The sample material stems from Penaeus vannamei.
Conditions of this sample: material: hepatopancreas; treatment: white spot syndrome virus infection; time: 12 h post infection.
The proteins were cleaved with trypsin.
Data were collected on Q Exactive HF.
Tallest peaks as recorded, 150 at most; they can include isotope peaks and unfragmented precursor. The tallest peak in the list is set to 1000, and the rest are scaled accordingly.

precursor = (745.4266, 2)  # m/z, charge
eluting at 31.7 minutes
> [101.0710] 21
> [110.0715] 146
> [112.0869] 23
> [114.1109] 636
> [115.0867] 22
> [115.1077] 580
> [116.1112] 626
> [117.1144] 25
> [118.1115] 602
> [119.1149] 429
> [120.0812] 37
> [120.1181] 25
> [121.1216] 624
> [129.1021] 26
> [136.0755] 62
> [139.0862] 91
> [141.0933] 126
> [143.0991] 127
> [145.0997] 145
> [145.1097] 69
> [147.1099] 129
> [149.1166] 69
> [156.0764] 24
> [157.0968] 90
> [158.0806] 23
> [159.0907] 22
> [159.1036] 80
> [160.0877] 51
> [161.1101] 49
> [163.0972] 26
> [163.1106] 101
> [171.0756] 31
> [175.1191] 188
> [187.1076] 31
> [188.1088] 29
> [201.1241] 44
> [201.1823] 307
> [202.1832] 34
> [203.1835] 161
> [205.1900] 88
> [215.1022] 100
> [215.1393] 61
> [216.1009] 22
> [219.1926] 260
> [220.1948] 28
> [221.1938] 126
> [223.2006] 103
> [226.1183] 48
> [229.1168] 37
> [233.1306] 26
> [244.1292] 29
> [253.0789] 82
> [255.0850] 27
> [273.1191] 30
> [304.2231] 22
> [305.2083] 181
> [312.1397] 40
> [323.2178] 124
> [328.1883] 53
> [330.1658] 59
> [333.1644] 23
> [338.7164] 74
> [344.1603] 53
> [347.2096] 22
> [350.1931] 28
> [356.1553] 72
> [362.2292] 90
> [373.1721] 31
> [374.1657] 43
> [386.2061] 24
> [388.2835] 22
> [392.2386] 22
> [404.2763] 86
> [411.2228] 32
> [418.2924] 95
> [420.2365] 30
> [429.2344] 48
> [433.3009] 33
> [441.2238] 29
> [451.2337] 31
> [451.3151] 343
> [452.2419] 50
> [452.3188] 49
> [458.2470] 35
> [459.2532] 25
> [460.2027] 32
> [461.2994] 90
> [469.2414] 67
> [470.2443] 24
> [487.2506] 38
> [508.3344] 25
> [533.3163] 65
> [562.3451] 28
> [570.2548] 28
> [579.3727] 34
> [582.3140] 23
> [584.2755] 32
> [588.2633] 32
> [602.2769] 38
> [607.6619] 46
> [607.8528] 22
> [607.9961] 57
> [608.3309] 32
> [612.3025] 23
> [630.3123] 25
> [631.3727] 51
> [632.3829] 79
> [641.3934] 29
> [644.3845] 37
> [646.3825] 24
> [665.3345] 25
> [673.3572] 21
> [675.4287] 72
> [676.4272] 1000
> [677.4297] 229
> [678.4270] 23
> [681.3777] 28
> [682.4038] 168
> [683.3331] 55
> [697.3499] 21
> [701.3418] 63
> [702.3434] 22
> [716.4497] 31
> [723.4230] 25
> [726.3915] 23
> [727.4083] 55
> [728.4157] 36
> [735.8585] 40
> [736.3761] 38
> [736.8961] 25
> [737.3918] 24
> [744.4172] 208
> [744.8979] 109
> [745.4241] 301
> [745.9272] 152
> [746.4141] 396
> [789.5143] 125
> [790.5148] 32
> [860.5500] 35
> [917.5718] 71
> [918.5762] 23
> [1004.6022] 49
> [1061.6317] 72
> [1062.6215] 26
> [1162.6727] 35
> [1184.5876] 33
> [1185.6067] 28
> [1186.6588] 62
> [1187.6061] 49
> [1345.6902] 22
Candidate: VDITGSGALPQK[iTRAQ8plex]
P(correct): 0.99
PTMs: an iTRAQ 8-plex tag on K12 | Theoretical neutral mass: 1488.8455 Da | Mass error: -4.6 ppm | Cleavages seen: 10 of 11 | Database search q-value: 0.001 | Neutral mass: 1488.839 Da | Stretches of unproven order: V1-D2
Interpreted peaks:
m/z 101.0710: immonium Q
m/z 114.1109: reporter
m/z 115.1077: reporter
m/z 116.1112: reporter
m/z 117.1144: reporter
m/z 118.1115: reporter
m/z 119.1149: reporter
m/z 120.1181: reporter
m/z 121.1216: reporter
m/z 187.1076: a2
m/z 215.1022: b2
m/z 273.1191: int. GSGA
m/z 328.1883: b3
m/z 330.1658: int. DIT
m/z 411.2228: b4-H2O
m/z 429.2344: b4
m/z 451.3151: y1
m/z 452.3188: y1 isotope
m/z 562.3451: y2-NH3
m/z 579.3727: y2
m/z 612.3025: b7-H2O
m/z 630.3123: b7
m/z 676.4272: y3
m/z 677.4297: y3 isotope
m/z 678.4270: y3 2nd isotope
m/z 683.3331: b8-H2O
m/z 701.3418: b8
m/z 702.3434: b8 isotope
m/z 745.4241: precursor^2
m/z 745.9272: precursor^2 isotope
m/z 789.5143: y4
m/z 790.5148: y4 isotope
m/z 860.5500: y5
m/z 917.5718: y6
m/z 918.5762: y6 isotope
m/z 1004.6022: y7
m/z 1061.6317: y8
m/z 1162.6727: y9